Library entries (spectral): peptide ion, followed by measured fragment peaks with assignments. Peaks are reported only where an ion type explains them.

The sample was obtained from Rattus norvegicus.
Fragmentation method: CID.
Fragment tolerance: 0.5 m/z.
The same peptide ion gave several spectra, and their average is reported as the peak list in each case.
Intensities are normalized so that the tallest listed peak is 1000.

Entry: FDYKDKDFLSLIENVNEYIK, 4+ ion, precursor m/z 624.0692
(610.30,1000) = b15+++
(865.20,971) = b14++
(666.40,833) = y5+
(687.00,427) = b11++
(743.60,383) = b12++
(783.40,365) = b19+++
(577.20,297) = b14+++
(808.20,271) = b13++
(667.40,232) = y5+ isotope
(1117.70,182) = b18++
(914.80,181) = b15++
(539.30,162) = b13+++
(496.30,146) = b12+++
(745.40,125) = b18+++
(879.50,111) = y7+
(552.20,97) = y4+
(440.40,83) = y7++
(765.40,78) = y6+
(1036.20,73) = b17++
(423.40,62) = y3+
(991.50,59) = y8-NH3+
(1008.60,41) = y8+
(880.50,38) = y7+ isotope
(766.50,36) = y6+ isotope
Probability correct: 0.99

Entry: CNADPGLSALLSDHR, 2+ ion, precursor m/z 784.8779
(583.40,1000) = y11++
(1165.60,170) = y11+
(898.50,122) = y8+
(312.20,119) = y2+
(574.50,106) = y11-H2O++
(776.10,85) = prec-H2O++
(627.40,69) = y5+
(514.20,63) = y4+
(671.30,54) = b7+
(641.00,40) = y12++
(1166.60,40) = y11+ isotope
(1055.40,39) = b11+
(1147.50,37) = y11-H2O+
(1068.50,30) = y10+
(942.50,29) = b10+
(758.30,28) = b8+
(404.20,24) = b4+
(676.40,23) = y13++
(899.50,20) = y8+ isotope
(829.30,18) = b9+
Probability correct: 0.99

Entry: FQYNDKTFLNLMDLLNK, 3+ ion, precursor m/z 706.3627
(921.70,1000) = y15++
(733.40,397) = y6+
(692.90,265) = b11++
(602.30,160) = y5+
(960.40,154) = y8+
(846.40,128) = y7+
(734.40,124) = y6+ isotope
(840.20,118) = y14++
(986.30,107) = b16++
(929.10,101) = b15++
(636.50,86) = b10++
(487.30,81) = y4+
(276.20,79) = b2+
(815.80,74) = b13++
(961.50,68) = y8+ isotope
(847.50,60) = y7+ isotope
(668.30,59) = b5+
(1044.30,50) = b8+
Probability correct: 0.99

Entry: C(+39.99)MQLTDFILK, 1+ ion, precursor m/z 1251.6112
(599.00,1000) = b5-H2O+
(731.90,905) = b6+
(713.90,884) = b6-H2O+
(879.00,783) = b7+
(515.90,751) = b4+
(617.00,643) = b5+
(402.90,418) = b3+
(880.00,289) = b7+ isotope
(520.20,252) = y4+
(992.10,250) = b8+
(1233.50,240) = prec-H2O+
(732.80,213) = b6+ isotope
(714.90,208) = b6-H2O+ isotope
(599.90,204) = b5-H2O+ isotope
(516.90,132) = b4+ isotope
(618.10,103) = b5+ isotope
(851.00,90) = a7+
(861.20,90) = b7-H2O+
(403.90,59) = b3+ isotope
(374.80,36) = a3+
Probability correct: 0.99

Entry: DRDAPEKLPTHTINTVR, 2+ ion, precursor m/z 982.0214
(924.60,1000) = y16++
(973.20,507) = prec-H2O++
(1576.70,239) = y14+
(1577.80,226) = y14+ isotope
(1038.60,195) = y9+
(1279.60,194) = y11+
(387.20,152) = b3+
(915.50,130) = y16-H2O++
(684.30,126) = b6+
(1280.70,91) = y11+ isotope
(907.50,83) = b8-H2O+
(1039.60,75) = y9+ isotope
(1505.80,67) = y13+
(1151.70,57) = y10+
(1691.80,52) = y15+
(1559.80,51) = y14-NH3+
(1788.70,51) = b16+
(1506.80,49) = y13+ isotope
(812.40,47) = b7+
(846.60,45) = y15++
(840.60,39) = y7+
(1693.00,37) = y15+ isotope
Probability correct: 0.99

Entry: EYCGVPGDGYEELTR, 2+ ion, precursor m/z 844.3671
(1136.50,1000) = y10+
(1137.50,246) = y10+ isotope
(552.20,147) = b5+
(568.80,75) = y10++
(534.10,60) = b5-H2O+
(435.10,56) = b4-H2O+
(524.20,52) = a5+
(867.40,26) = y7+
(553.20,24) = b5+ isotope
(389.20,20) = y3+
(535.20,11) = b5-H2O+ isotope
Probability correct: 0.99